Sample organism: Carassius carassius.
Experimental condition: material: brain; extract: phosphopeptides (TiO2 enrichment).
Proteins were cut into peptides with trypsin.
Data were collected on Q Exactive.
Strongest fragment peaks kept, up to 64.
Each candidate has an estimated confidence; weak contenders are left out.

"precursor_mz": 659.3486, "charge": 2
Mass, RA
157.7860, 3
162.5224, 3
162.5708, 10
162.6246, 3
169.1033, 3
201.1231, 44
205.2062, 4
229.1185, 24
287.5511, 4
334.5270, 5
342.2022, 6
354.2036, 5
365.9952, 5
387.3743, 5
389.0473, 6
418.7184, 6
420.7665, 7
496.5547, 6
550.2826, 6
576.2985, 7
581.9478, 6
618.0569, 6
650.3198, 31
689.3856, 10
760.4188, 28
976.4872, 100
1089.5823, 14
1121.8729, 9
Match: DLLSEALDSAGVK
How sure: 90%
Modified residues: none; Calculated monoisotopic mass: 1316.6824 Da; Mass error: +0.2 ppm; Share of listed intensity explained: 64%; Backbone bonds with an ion: 5 of 12; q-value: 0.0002; Source protein: Islet cell autoantigen 1-like isoform X1 (LOC113050800, A0A6P6KFI2); Location: 423-435; Stretches of unproven order: D1-L2, S4-E5, D8-K13
Assigned peaks:
| m/z | ion |
|---|---|
| 976.4872 | y10 |
| 201.1231 | a2 |
| 760.4188 | y8 |
| 229.1185 | b2 |
| 1089.5823 | y11 |
| 689.3856 | y7 |
| 576.2985 | y6 |
| 342.2022 | b3 |